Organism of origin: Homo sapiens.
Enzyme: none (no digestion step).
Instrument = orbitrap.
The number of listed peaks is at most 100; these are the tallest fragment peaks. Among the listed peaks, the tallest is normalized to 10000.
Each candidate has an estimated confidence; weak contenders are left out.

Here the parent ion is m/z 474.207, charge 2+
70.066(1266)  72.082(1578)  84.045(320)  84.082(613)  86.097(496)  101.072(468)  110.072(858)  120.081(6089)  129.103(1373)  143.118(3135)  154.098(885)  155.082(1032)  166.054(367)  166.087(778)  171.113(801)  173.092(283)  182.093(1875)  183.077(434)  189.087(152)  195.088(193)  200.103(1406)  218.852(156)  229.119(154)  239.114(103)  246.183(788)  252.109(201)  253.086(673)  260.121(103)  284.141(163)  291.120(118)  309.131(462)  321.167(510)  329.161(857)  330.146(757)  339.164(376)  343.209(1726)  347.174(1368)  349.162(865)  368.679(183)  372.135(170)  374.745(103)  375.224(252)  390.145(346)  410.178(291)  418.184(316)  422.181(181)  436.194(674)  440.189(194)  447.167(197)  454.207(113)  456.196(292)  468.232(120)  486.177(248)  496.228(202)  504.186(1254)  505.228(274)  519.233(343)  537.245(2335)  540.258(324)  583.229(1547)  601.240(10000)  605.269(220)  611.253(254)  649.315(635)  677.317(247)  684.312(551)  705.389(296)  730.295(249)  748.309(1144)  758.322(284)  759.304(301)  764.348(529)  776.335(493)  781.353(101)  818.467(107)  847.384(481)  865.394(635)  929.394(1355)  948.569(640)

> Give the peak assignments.
| m/z | ion |
|---|---|
| 166.054 | y1 |
| 253.086 | y2 |
| 390.145 | y3 |
| 447.167 | y4 |
| 504.186 | y5 |
| 601.240 | y6 |
| 748.309 | y7 |
| 410.178 | y8²⁺ |
| 200.103 | b2 |
| 347.174 | b3 |
| 189.087 | y2-CH4SO |
| 372.135 | y3-H2O |
| 440.189 | y5-CH4SO |
| 486.177 | y5-H2O |
| 537.245 | y6-CH4SO |
| 583.229 | y6-H2O |
| 684.312 | y7-CH4SO |
| 730.295 | y7-H2O |
| 182.093 | b2-H2O |
| 183.077 | b2-NH3 |
| 329.161 | b3-H2O |
| 330.146 | b3-NH3 |
| 540.258 | b6-H2O |
| 677.317 | b7-H2O |
| 339.164 | b7-H2O²⁺ |
| 764.348 | b8-H2O |
| 101.072 | a1 |
| 155.082 | internal PG |
| 195.088 | internal GH |
| 252.109 | internal GGH |
| 349.162 | internal PGGH |
| 436.194 | internal PGGHS |
| 70.066 | Imm-P |
| 84.045 | Imm-Q-NH3 |
| 110.072 | Imm-H |
| 120.081 | Imm-F |

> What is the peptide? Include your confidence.
QAFPGGHSM[+15.9949] (prob. 0.99)

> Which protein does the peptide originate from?
DNA ligase 3 (LIG3, P49916), residues 547 to 555.

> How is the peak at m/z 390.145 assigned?
At m/z 390.145: y3, corresponding to the last 3 residues (HSM), charge 1+.

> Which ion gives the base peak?
Ion: y6. m/z: 601.240. Corresponds to the last 6 residues (PGGHSM), charge 1+.